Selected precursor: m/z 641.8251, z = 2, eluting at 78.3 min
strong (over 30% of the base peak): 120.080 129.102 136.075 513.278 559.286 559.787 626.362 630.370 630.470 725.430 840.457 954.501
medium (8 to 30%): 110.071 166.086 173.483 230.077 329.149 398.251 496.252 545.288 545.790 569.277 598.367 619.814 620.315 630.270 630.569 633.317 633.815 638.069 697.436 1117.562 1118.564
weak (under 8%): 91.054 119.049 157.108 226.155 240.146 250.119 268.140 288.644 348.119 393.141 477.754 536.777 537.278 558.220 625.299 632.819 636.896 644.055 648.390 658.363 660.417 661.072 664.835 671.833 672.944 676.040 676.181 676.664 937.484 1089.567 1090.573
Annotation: y1 at 166.086 | y2 at 329.149 | y4 at 558.220 | b3 at 398.251 | b4 at 513.278 | b5 at 626.362 | b6 at 725.430 | b7 at 840.457 | b8 at 954.501 | b8^2+ at 477.754 | b9 at 1117.562 | b9^2+ at 559.286 | b2-NH3 at 268.140 | b4-NH3 at 496.252 | a5 at 598.367 | a6 at 697.436 | a9 at 1089.567 | precursor-H2O^2+ at 632.819 | precursor-NH3^2+ at 633.317 | int DN at 230.077 | int DNY at 393.141 | immonium F at 120.080 | immonium Y at 136.075 | b9^2+ isotope at 559.787 | a9 isotope at 1090.573 | b9 isotope at 1118.564
Suggested sequence: RQIDLVDNYF
Reliability: 99%
Elemental formula: C58H87N15O18 | Theoretical neutral mass: 1281.6354 Da | Error: +0.2 ppm | Bonds covered: 7 of 9 | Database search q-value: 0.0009 | Observed mass: 1281.636 Da | Order taken from the database: R1-I3

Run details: Origin (species): Homo sapiens. These are peptides measured without any protease digest. Note that the data were acquired on Orbitrap Fusion with HCD fragmentation.